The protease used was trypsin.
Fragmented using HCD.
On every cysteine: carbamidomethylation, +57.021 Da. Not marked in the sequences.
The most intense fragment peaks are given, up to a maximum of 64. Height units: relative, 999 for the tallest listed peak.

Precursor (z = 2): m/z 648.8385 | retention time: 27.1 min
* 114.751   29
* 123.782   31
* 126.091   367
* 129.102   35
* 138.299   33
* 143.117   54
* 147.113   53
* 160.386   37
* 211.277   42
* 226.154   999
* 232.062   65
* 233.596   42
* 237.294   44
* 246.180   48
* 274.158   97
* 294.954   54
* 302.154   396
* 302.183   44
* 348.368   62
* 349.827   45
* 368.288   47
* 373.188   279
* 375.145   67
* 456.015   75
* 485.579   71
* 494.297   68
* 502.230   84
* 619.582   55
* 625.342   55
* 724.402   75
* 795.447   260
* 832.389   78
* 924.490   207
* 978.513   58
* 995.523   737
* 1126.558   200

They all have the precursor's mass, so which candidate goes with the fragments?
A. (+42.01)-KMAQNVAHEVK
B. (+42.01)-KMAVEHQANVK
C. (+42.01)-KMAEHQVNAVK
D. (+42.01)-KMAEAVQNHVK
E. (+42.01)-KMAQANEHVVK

The answer is D. Matched fragment ions of the b and y series: 7 for A, 7 for B, 9 for C, 11 for D and 7 for E.

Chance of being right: 85%
Next best: K(+42.01)MAEAVQNHVK (10%)
Peak annotations, assuming the first:
995.523 y9
302.154 b2
373.188 b3
795.447 y7
924.490 y8
1126.558 y10
274.158 a2
502.230 b4
724.402 y6
978.513 y9-NH3
625.342 y5
143.117 a1
147.113 y1
246.180 y2
129.102 y1-H2O